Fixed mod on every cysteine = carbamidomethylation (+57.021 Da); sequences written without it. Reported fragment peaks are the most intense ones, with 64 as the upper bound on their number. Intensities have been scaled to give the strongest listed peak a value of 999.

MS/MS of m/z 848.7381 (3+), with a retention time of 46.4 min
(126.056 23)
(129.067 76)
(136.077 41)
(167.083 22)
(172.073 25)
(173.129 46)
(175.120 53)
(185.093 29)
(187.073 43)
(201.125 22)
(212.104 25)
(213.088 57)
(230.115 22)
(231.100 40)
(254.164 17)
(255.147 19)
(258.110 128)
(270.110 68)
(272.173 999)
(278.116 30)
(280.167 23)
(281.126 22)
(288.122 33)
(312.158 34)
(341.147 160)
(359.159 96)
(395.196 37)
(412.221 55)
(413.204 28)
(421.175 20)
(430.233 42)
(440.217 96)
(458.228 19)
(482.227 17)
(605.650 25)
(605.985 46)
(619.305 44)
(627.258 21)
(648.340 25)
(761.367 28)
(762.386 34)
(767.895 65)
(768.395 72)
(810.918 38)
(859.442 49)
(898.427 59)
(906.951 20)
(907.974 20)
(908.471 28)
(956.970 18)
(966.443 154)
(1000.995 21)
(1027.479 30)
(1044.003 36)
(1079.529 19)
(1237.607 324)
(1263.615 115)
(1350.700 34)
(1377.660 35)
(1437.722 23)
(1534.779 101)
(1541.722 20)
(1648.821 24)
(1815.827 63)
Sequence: AGETVSSTYNPSLPLEHTLCDPR
Posterior probability: 0.99
PTMs: only the fixed ones
Mass error: -1.5 ppm
Share of listed intensity explained: 76%
Interpreted peaks: 272.173: y2, 1237.607: y10, 341.147: b4-H2O, 258.110: b3, 1534.779: y13, 359.159: b4, 440.217: b5-H2O, 129.067: b2, 768.395: y13++ 13C, 270.110: internal-GET-H2O, 767.895: y13++, 898.427: y7, 213.088: internal-DP, 412.221: internal-NPSL, 175.120: y1, 173.129: internal-TV-CO, 619.305: y10++, 187.073: internal-GE, 430.233: a5, 136.077: Imm-Y, 231.100: internal-ET, 1044.003: y18++, 1350.700: y11, 288.122: internal-GET, 278.116: internal-YN, 185.093: internal-PS, 761.367: y6, 212.104: internal-NP, 1648.821: y14, 1437.722: y12, 201.125: internal-TV, 230.115: a3, 167.083: internal-PS-H2O, 458.228: b5, 255.147: y2-NH3, 956.970: y16++, 254.164: y2-H2O

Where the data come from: The material is from Trichoplusia ni. Digestion of the proteins employed trypsin. These are HCD spectra acquired on Orbitrap Exploris 480.